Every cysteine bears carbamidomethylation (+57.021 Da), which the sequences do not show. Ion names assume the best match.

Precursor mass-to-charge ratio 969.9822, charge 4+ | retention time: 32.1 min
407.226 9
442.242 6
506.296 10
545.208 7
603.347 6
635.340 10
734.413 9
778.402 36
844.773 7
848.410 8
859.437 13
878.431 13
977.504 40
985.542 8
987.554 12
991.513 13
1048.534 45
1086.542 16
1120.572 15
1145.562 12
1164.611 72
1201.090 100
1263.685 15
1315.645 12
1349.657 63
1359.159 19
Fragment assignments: y3 (407.226) | y4 (506.296) | b5 (603.347) | y5 (635.340) | y6 (734.413) | y8 (977.504) | b9 (987.554) | y9 (1048.534) | b21^2+ (1201.090) | b24-18^2+ (1349.657)
Peptide call: TKPYLVGEVTWLEDRPSGEENLDSLANEVEVLM[+15.9949]K (confidence 90%)
Modifications: oxidation on M33
Calculated mass: 3875.9139 Da
Explained intensity: 53%
Bond coverage: 9 of 33
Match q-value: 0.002
Order taken from the database: T1-L5, V6-V9, T10-N21, L22-L25, N27-E28, L32-K34

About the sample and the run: The sample was taken from Arabidopsis thaliana. Sample details: material: rosette leaf, StrepTactin affinity eluate. Protease used: trypsin. The measurements were made on Q Exactive.